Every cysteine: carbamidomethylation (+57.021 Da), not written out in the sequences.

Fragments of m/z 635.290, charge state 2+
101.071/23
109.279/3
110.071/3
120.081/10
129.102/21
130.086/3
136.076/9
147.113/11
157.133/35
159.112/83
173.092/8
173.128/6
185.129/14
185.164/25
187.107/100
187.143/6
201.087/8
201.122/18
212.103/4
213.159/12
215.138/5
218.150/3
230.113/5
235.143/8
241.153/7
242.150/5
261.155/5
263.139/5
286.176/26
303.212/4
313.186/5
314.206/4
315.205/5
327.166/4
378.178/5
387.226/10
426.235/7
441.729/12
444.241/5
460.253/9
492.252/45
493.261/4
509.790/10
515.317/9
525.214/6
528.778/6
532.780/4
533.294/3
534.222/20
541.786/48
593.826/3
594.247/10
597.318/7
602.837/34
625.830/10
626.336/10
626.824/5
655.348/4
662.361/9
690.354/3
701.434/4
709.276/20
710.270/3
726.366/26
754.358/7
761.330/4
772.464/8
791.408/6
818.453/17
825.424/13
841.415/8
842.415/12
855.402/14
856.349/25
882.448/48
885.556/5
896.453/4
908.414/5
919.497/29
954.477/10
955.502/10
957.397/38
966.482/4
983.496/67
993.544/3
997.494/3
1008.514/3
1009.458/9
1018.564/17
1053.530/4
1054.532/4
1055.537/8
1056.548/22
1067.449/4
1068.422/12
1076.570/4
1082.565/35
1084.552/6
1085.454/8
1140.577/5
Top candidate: ALQTFDTDCAK
Match confidence: very strong
PTMs: only the fixed ones; Formula: C53H84N14O20S; Share of listed intensity explained: 21%; Bonds covered: 7 of 10; Observed mass: 1268.565 Da
What each peak is: 147.113 = y1, 218.150 = y2, 378.178 = y3, 709.276 = y6, 856.349 = y7, 957.397 = y8, 1085.454 = y9, 185.129 = b2, 313.186 = b3, 129.102 = y1-H2O, 130.086 = y1-NH3, 201.122 = y2-NH3, 1067.449 = y9-H2O, 1068.422 = y9-NH3, 534.222 = y9-H2O++, 157.133 = a2, 101.071 = Q immonium, 120.081 = F immonium
Further peaks fit a co-eluting peptide: SVVTGVEM[Oxidation]FRK (2+, m/z 634.83): 187.107 = b2, 286.176 = b3, 303.212 = y2, 387.226 = b4, 444.241 = b5, 597.318 = y4, 825.424 = y6, 882.448 = y7, 983.496 = y8, 1082.565 = y9

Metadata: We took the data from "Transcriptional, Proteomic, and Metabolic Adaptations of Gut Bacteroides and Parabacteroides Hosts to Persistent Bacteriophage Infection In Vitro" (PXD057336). Protease used: trypsin. Setup: Orbitrap Exploris 480, HCD.